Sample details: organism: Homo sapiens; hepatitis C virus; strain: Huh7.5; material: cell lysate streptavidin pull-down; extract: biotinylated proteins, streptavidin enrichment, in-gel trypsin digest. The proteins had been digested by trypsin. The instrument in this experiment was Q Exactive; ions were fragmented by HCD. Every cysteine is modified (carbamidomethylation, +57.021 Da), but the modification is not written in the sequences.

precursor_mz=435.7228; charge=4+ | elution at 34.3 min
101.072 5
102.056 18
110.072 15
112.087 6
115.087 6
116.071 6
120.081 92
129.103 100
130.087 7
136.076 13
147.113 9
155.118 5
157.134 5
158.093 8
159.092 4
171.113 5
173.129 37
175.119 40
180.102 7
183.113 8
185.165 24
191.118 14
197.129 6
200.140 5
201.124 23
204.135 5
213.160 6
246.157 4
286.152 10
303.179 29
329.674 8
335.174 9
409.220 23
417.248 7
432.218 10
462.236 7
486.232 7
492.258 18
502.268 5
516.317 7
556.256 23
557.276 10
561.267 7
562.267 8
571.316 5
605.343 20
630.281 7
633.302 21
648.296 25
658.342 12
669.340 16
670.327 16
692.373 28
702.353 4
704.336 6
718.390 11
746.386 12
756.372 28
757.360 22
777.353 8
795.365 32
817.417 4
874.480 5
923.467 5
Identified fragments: y1 +R (175.119), y2 +Q (303.179), y3 +E (432.218), y4 +E (561.267), y5 +S (648.296), y6 +F (795.365), y7 +K (923.467), y7++ (462.236), b5 (633.302), b6 +A (704.336), b7 +I (817.417), b7++ (409.220), y1-NH3 (158.093), y2-NH3 (286.152), y5-H2O (630.281), y6-H2O (777.353), a2 (191.118), int REEA (486.232), int FREE (562.267), imm Q (101.072), imm E (102.056), imm R-NH3 (112.087), imm F (120.081)
Leading candidate: AFREEAIKFSEEQR
Estimated confidence: confident
Mods: none
Error: -1.0 ppm
Cleavages seen: 9 of 13
From protein: X-ray repair cross-complementing protein 5 (XRCC5, P13010)
Observed mass: 1738.862 Da